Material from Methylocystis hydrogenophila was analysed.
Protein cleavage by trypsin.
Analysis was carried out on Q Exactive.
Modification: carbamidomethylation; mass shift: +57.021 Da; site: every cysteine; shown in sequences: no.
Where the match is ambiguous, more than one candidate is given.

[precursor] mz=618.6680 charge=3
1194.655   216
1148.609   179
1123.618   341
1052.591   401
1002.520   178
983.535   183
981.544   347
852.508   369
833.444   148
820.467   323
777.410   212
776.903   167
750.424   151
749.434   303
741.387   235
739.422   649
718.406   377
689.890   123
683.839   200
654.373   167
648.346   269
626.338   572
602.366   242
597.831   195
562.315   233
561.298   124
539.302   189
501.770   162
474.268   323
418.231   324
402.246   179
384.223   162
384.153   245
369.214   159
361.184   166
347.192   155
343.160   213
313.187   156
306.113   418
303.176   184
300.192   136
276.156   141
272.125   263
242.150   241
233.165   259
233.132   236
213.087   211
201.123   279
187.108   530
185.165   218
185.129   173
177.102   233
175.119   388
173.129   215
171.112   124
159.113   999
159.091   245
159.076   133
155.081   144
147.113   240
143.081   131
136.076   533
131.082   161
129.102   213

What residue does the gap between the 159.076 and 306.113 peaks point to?
It works out to 147.037, which fits methionine (M) with oxidation (residue mass 147.035).

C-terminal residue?
The residue is arginine (R).

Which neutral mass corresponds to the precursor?
1852.982 Da = 3 × (m/z − 1.00728).

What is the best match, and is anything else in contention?
SAM[+15.9949]LGALAAAEIISHVGAR
How sure: confident
Other candidates: none

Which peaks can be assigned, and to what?
175.12 (y1), 303.18 (y3), 402.25 (y4), 539.30 (y5), 626.34 (y6), 739.42 (y7), 852.51 (y8), 981.54 (y9), 1052.59 (y10), 1123.62 (y11), 562.32 (y11^2+), 1194.66 (y12), 597.83 (y12^2+), 654.37 (y13^2+), 689.89 (y14^2+), 718.41 (y15^2+), 159.08 (b2), 306.11 (b3), 131.08 (a2), 242.15 (internal LGA), 272.13 (internal AAE), 313.19 (internal GALA), 343.16 (internal AAAE)

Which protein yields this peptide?
Adenosine kinase (F7D13_08790, A0ABX6EHK6, Methylocystis rosea), residues 299 to 317 (other genes whose proteins hold it: 1).

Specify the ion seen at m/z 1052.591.
The ion y10 gives the peak at m/z 1052.591; it corresponds to the last 10 residues (AEIISHVGAR), charge 1+.

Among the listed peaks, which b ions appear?
b2 and b3.